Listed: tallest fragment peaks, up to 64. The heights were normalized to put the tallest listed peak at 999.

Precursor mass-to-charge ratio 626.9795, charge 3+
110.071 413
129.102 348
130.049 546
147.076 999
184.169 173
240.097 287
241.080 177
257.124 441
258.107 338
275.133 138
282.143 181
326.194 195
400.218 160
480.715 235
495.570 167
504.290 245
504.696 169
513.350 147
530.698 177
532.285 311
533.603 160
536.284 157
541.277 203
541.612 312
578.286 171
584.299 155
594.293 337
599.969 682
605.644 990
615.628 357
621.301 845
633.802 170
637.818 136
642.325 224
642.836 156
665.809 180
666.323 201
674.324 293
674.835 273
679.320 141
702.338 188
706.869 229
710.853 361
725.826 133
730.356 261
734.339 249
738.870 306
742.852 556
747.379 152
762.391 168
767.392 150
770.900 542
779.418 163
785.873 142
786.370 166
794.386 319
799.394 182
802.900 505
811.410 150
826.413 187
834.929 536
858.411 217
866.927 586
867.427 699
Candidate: [Gln->pyro-Glu]-QAVLHM[Oxidation]EQRKQQQQQ
Confidence: almost certain, 99%
Modifications: cyclisation to pyroglutamate on the N-terminus and oxidation on M6 | Molecular formula: C77H127N27O26S | Matched intensity: 59% | Bond coverage: 9 of 14 | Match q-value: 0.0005 | Organism: Homo sapiens | Measured neutral mass: 1877.917 Da | Order not fixed by the main ion series: Q1-V3, Q8-Q11
Annotation: immonium H = 110.071, y1-NH3 = 130.049, y1 = 147.076, y2-H2O = 257.124, y2-NH3 = 258.107, y2 = 275.133, b3 = 282.143, a5 = 504.290, b5 = 532.285, y8^2 = 536.284, p-CH4SO^3 = 605.644, p-NH3^3 = 621.301, y10-CH4SO^2 = 642.325, y10-NH3^2 = 665.809, b11-NH3^2 = 666.323, y10^2 = 674.324, b11^2 = 674.835, b6 = 679.320, y11-CH4SO^2 = 710.853, b12-NH3^2 = 730.356, y11-NH3^2 = 734.339, b12^2 = 738.870, y11^2 = 742.852, y12-CH4SO^2 = 767.392, b13-NH3^2 = 794.386, y12^2 = 799.394, b13^2 = 802.900, b14-NH3^2 = 858.411, b14^2 = 866.927, b14^2 M+1 = 867.427

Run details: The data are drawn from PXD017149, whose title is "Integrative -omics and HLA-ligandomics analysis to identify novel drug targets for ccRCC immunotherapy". The sample analysed here came from Homo sapiens. The sample: material: tumor tissue; clinical group: clear cell renal cell carcinoma; extract: HLA class II peptides (Tü39 and L243 immunoprecipitation). No digest: the peptides were measured without adding a protease. The peptide ions were fragmented by HCD; the mass spectrometer was LTQ Orbitrap.